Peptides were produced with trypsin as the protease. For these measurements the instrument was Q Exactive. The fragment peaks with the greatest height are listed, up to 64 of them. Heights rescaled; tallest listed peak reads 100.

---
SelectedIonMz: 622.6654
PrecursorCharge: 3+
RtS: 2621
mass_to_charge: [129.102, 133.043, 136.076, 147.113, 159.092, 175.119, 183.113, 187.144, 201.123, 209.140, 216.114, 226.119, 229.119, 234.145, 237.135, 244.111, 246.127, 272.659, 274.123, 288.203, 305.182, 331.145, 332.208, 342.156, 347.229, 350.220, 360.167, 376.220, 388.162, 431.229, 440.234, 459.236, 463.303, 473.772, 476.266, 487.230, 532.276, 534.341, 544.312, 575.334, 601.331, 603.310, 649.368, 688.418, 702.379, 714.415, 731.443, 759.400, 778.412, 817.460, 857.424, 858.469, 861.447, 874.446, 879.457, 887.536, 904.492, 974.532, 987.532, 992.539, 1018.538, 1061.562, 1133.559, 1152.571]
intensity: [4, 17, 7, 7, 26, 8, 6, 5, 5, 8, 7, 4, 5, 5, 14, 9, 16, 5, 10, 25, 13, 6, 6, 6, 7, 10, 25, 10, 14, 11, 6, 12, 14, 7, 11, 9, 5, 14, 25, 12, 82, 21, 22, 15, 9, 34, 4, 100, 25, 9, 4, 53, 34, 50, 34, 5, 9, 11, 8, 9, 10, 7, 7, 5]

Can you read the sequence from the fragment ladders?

The neutral mass of the precursor (m/z 622.6654, 3+) is 1864.974 Da.

The y-ion series, read from the C-terminus, with a start of 19.018 (water plus a proton):
y1 147.113: +128.095 = K
y3 305.182: +158.069 = a gap consistent with A + S, or G + T
y4 376.220: +71.038 = A
y6 544.312: +168.092 = a gap consistent with A + P
y7 601.331: +57.019 = G
y8 714.415: +113.084 = L/I
y9 874.446: +160.031 = C(+57.02)
y10 987.532: +113.086 = L/I
From the end of the y ladder to the whole peptide (MH+): 878.45 = a gap (residues unknown)

b ladder, starting at 1.007 for a proton, read from the N-terminus:
b2 237.135: +236.128 = a gap consistent with H + V
b3 350.220: +113.085 = L/I
b4 463.303: +113.083 = L/I
b5 534.341: +71.038 = A
b6 649.368: +115.027 = D
b7 778.412: +129.044 = E
b8 879.457: +101.045 = T
b9 992.539: +113.082 = L/I
b10 1152.571: +160.032 = C(+57.02)

These singly charged ions give only part of the sequence: [gap 236.128]LLADETLC[Carbamidomethyl]LG[gap 168.092]A[gap 158.069]K. L is written for L/I.

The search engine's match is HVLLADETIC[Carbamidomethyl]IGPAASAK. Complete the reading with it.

The gap of 236.128 is HV, calculated 236.127.
The gap of 168.092 is PA, calculated 168.090.
The gap of 158.069 is SA, calculated 158.069.
Peptide mass: 1864.972 Da (calculated).

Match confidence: near certain
Fragment ions: 601.331 = y7, 874.446 = y9, 879.457 = b8, 861.447 = b8-H2O, 714.415 = y8, 544.312 = y6, 778.412 = b7, 649.368 = b6, 133.043 = C(cam) immonium, 246.127 = int IC[Carbamidomethyl]-CO, 534.341 = b5, 237.135 = b2, 463.303 = b4, 305.182 = y3, 431.229 = b8-H2O++, 974.532 = b9-H2O, 376.220 = y4, 350.220 = b3, 274.123 = int IC[Carbamidomethyl], 992.539 = b9, 209.140 = a2, 987.532 = y10, 147.113 = y1, 440.234 = b8++, 332.208 = b3-H2O, 331.145 = int C[Carbamidomethyl]IG, 201.123 = y2-NH3, 272.659 = y6++, 1152.571 = b10, 129.102 = y1-H2O, 857.424 = y9-NH3, 226.119 = int GPA
Probable second peptide in the scan: GSGWVGVAEDIR [z=2] - 175.119 = y1, 288.203 = y2, 388.162 = b4, 487.230 = b5, 532.276 = y4, 603.310 = y5, 702.379 = y6, 759.400 = y7, 858.469 = y8